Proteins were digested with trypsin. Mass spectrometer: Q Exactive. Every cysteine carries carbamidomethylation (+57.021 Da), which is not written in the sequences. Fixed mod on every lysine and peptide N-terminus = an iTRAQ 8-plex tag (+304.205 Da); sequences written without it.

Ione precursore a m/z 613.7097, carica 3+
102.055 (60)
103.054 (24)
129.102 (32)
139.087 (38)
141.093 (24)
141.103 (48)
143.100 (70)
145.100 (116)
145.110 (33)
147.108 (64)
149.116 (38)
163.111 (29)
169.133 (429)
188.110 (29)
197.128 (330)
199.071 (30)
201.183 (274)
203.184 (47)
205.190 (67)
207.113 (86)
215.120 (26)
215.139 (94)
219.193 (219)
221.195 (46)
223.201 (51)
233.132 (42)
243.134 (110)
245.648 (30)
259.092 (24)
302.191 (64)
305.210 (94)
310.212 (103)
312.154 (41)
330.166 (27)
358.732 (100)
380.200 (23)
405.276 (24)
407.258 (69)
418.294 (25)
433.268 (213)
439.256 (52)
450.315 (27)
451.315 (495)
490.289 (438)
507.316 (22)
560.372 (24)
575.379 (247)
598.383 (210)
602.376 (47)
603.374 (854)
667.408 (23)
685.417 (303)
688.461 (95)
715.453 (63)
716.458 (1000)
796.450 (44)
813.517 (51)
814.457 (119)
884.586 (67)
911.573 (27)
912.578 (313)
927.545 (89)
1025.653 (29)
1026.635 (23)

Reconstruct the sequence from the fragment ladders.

The neutral mass calculated from the precursor m/z 613.7097 and charge 3+ is 1838.107 Da.

Series: y; read from: C-terminus; start: water plus a proton (19.018):
y1 451.315: +432.297 = K(+304.21)
y2 598.383: +147.068 = F
y3 685.417: +87.034 = S
y4 814.457: +129.040 = E
y5 927.545: +113.088 = L/I
Mass difference, last y ion to MH+: 911.57 = an open gap

For the b series, read from the N-terminus and start from a proton (1.007):
b1 433.268: +432.261 = Q with the terminal +304.21
b2 490.289: +57.021 = G
b3 603.374: +113.085 = L/I
b4 716.458: +113.084 = L/I
b5 813.517: +97.059 = P
b6 912.578: +99.061 = V
b7 1025.653: +113.075 = L/I

The sequence assigned to this spectrum is QGLLPVLESFK, and its computed mass is 1838.113 Da. The masses do not tell L from I, so that choice is not read from the ladders.

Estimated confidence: firm
Marked peaks: b4+ at 716.458, b3+ at 603.374, y1+ at 451.315, b2+ at 490.289, internal PV-CO at 169.133, internal PV at 197.128, b6+ at 912.578, y3+ at 685.417, a3+ at 575.379, b1+ at 433.268, y2+ at 598.383, y4+ at 814.457, internal LE at 243.134, internal LPV at 310.212, a4+ at 688.461, internal LE-CO at 215.139, intact tag at 305.210, y5+ at 927.545, a6+ at 884.586, imm E at 102.055, internal PVLE at 439.256, b5+ at 813.517, y4-H2O+ at 796.450, internal LES-H2O at 312.154, b7+ at 1025.653, internal LES at 330.166, a1+ at 405.276, y3-H2O+ at 667.408